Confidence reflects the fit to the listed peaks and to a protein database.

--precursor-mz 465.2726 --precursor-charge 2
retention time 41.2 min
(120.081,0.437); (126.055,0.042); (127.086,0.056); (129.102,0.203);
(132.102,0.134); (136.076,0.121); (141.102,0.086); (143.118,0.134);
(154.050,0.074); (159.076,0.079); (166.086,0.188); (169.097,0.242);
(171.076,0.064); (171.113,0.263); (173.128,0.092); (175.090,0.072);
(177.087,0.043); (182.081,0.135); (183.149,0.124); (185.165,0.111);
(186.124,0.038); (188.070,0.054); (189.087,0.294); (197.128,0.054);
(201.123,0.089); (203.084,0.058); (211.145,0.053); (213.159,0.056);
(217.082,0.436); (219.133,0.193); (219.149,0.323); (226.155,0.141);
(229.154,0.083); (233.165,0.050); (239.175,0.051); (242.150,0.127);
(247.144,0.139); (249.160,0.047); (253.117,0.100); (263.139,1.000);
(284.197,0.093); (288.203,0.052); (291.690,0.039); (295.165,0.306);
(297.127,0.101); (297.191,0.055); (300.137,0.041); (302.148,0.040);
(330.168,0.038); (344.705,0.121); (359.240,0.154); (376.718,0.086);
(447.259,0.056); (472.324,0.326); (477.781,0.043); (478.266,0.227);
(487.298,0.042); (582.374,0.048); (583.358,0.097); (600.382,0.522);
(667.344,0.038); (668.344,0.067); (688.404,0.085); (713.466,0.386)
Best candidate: SEIQLARL - very strong, 99%
Calculated monoisotopic mass: 928.5342 Da; Bond coverage: 6 of 7; Species: Homo sapiens; Order not shown by the fragments: S1-E2
Matched peaks:
| m/z | ion |
|---|---|
| 132.102 | y1 |
| 288.203 | y2 |
| 359.240 | y3 |
| 472.324 | y4 |
| 600.382 | y5 |
| 713.466 | y6 |
| 217.082 | b2 |
| 330.168 | b3 |
| 583.358 | y5-NH3 |
| 189.087 | a2 |

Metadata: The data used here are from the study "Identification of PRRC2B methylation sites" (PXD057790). Source species: Homo sapiens. Experimental condition: strain: HEK 293T; extract: chymotrypsin digest. Protease used: chymotrypsin. The peptide ions were fragmented by HCD; the mass spectrometer was Q Exactive.